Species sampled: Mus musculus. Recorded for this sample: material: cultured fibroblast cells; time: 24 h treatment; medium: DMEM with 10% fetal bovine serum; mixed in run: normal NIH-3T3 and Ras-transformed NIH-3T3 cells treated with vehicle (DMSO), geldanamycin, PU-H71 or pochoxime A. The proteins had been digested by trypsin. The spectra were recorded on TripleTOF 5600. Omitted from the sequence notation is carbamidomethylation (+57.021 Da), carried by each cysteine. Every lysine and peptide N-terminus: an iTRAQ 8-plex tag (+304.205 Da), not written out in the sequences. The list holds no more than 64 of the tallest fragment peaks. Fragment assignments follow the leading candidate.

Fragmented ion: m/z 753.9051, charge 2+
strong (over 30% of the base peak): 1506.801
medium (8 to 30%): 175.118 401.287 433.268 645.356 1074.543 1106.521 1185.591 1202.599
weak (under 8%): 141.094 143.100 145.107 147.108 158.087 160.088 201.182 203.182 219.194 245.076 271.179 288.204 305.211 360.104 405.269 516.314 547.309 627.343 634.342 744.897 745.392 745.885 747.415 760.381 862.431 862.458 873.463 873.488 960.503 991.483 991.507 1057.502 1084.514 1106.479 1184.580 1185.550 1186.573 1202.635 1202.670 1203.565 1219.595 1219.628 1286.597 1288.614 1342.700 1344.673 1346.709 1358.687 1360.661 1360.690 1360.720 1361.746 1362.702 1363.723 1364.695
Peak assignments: 175.12 is y1; 245.08 is int DE; 271.18 is y2-17; 288.20 is y2; 305.21 is tag ion; 360.10 is int DED; 401.29 is y3; 405.27 is a1; 433.27 is b1; 516.31 is y4; 547.31 is b2; 627.34 is y5-18; 634.34 is b3; 645.36 is y5; 744.90 is prec-18(2+); 745.39 is prec-17(2+); 760.38 is y6; 862.46 is b5; 873.46 is y7; 960.50 is y8; 991.51 is b6; 1057.50 is y9-17; 1074.54 is y9; 1106.52 is b7; 1202.60 is b8-17; 1219.60 is b8; 1506.80 is prec
Peptide matches:
  QNSLDEDLIR [almost certain]
Modified residues: only the fixed ones; Elemental formula: C56[13C]7H107N18[15N]O23; Theoretical neutral mass: 1505.7992 Da; Bond coverage: 9 of 9; Source protein: Ubiquitin-like modifier-activating enzyme 1 (Uba1, Q02053); Location: 375-384; Taxon: Mus musculus; Observed mass: 1505.796 Da